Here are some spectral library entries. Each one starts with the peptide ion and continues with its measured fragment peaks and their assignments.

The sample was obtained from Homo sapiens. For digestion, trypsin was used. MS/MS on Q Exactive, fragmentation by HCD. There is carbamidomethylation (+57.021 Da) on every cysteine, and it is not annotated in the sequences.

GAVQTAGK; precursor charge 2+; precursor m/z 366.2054
101.0714 754 a2
129.0659 482 b2
129.1026 999 y1-18
130.0864 430 y1-17
131.0816 137
136.0757 200
141.0656 139
143.1174 333
147.1129 864 y1
157.0974 185
175.1199 200
183.1124 110
186.1234 133 y2-18
202.1187 120
204.1349 815 y2
211.1086 116
212.1043 175
228.1349 455 b3
258.1451 119 y3-17
275.1709 423 y3
308.1584 109
358.1774 119
376.2209 725 y4
388.2303 498
391.1818 165
457.2436 113 b5
486.2698 205 y5-18
487.2520 704 y5-17
490.2503 135
503.2586 645
504.2790 492 y5
574.2928 467
603.3455 606 y6
Reliability: 0.99